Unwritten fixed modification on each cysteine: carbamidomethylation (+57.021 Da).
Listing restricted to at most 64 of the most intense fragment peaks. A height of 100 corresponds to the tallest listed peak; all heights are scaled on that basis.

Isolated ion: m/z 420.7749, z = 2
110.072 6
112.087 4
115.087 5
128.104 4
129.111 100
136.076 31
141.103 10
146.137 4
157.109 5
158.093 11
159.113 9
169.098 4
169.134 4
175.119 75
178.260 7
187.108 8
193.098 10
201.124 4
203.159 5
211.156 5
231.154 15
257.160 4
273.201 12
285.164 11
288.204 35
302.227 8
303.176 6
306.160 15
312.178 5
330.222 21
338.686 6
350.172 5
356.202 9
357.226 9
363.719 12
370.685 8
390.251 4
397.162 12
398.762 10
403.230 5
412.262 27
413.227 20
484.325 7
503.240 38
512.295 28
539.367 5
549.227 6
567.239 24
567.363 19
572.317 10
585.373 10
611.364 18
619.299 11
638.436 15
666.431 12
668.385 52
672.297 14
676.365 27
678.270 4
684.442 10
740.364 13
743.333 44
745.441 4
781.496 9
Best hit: RVTPLVR (0.98)
Mass error: +1.3 ppm; Backbone bonds with an ion: 5 of 6; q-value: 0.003; Observed mass: 839.535 Da
Fragment annotation:
- 112.087: imm R-NH3
- 157.109: y1-H2O
- 158.093: y1-NH3
- 175.119: y1
- 257.160: y2-NH3
- 357.226: b3
- 412.262: precursor-NH3^2
- 484.325: y4
- 539.367: a5
- 567.363: b5
- 585.373: y5
- 638.436: a6
- 666.431: b6
- 684.442: y6

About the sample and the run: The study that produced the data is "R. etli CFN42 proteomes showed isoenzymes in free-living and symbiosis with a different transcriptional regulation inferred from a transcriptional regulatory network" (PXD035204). Sample source (organism): Rhizobium etli CFN 42. Sample details: strain: CFN42; material: free-living cells; setting: free-living culture; time: 6 h growth; medium: minimal medium with ammonium chloride and succinate. Proteins were digested with trypsin. The measurements used LTQ as the mass spectrometer and HCD for fragmentation.